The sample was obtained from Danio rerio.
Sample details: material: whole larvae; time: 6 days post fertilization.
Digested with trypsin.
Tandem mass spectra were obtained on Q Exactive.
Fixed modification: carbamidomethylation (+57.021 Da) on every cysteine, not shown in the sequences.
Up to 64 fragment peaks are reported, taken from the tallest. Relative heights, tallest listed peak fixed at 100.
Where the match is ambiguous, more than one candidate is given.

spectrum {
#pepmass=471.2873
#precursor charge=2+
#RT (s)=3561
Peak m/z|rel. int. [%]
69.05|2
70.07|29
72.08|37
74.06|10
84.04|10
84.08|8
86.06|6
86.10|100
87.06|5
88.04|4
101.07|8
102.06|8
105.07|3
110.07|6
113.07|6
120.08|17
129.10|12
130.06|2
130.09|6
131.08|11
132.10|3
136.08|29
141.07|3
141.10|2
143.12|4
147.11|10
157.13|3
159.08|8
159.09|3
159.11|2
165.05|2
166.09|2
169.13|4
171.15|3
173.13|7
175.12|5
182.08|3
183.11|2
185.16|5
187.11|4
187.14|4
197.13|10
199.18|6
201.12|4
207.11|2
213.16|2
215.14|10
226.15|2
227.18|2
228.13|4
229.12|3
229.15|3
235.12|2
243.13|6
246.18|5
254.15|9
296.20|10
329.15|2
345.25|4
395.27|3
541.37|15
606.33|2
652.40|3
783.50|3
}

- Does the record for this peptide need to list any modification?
  No, nothing to report.

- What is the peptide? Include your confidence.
  1. GTLEPVVVK (prob. 99%)

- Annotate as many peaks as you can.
  147.11 = y1 | 246.18 = y2 | 345.25 = y3 | 541.37 = y5 | 783.50 = y7 | 159.08 = b2 | 129.10 = y1-H2O | 130.09 = y1-NH3 | 229.15 = y2-NH3 | 652.40 = y6-H2O | 141.07 = b2-H2O | 254.15 = b3-H2O | 131.08 = a2 | 169.13 = int(PV-CO) | 187.14 = int(TL-CO) | 197.13 = int(PV) | 215.14 = int(TL) | 243.13 = int(LE) | 296.20 = int(PVV) | 395.27 = int(PVVV) | 70.07 = P immonium | 72.08 = V immonium | 74.06 = T immonium | 84.04 = E-H2O immonium | 84.08 = K-NH3 immonium | 86.10 = L/I immonium | 102.06 = E immonium